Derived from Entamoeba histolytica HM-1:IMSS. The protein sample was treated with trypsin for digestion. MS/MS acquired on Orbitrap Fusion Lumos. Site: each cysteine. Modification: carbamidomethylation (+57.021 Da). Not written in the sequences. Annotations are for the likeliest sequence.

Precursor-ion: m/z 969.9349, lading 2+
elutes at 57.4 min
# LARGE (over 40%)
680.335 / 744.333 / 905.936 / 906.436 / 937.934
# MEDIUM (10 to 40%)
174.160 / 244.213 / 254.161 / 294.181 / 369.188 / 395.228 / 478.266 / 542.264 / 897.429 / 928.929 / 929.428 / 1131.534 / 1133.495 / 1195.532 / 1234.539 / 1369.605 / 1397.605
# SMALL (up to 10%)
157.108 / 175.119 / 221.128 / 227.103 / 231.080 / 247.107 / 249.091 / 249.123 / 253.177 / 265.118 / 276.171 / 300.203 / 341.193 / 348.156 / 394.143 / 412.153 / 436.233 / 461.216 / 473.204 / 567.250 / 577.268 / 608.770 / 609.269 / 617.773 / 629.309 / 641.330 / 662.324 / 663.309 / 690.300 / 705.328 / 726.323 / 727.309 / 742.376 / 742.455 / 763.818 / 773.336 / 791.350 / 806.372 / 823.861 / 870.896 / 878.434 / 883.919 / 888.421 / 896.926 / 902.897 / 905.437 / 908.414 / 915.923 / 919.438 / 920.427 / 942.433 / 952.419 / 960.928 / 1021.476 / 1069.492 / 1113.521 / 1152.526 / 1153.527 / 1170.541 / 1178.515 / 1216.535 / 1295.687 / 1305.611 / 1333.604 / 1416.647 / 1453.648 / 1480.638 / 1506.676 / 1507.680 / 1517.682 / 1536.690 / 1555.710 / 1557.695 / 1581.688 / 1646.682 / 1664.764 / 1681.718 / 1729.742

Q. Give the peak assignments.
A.
294.181: y(2)
395.228: y(3)
542.264: y(4)
705.328: y(5)
806.372: y(6)
1195.532: y(9)
254.161: b(2)
369.188: b(3)
629.309: b(5)
744.333: b(6)
1133.495: b(9)
567.250: b(9) 2+
1234.539: b(10)
617.773: b(10) 2+
1397.605: b(11)
276.171: y(2)-H2O
478.266: y(4)-CH4SO
641.330: y(5)-CH4SO
742.376: y(6)-CH4SO
905.437: y(7)-CH4SO
1131.534: y(9)-CH4SO
1178.515: y(9)-NH3
1506.676: y(12)-CH4SO
680.335: b(6)-CH4SO
726.323: b(6)-H2O
727.309: b(6)-NH3
906.436: b(8)-CH4SO
952.419: b(8)-H2O
1069.492: b(9)-CH4SO
1170.541: b(10)-CH4SO
1216.535: b(10)-H2O
608.770: b(10)-H2O 2+
1333.604: b(11)-CH4SO
690.300: b(11)-H2O 2+
1480.638: b(12)-CH4SO
763.818: b(12)-H2O 2+
1581.688: b(13)-CH4SO
341.193: a(3)
1369.605: a(11)
937.934: prec-CH4SO 2+
960.928: prec-H2O 2+
394.143: internal-TYM[+15.9949]-H2O
412.153: internal-TYM[+15.9949]
473.204: internal-PDM[+15.9949]L
609.269: b(10)-H2O 2+ M+1
1507.680: y(12)-CH4SO M+1

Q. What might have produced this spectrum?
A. RPDM[+15.9949]LDPEYTYM[+15.9949]TFK - high

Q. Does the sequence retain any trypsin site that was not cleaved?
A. Missed cleavages: none.

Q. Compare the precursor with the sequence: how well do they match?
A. Theoretical m/z 969.9342; mass error +0.7 ppm.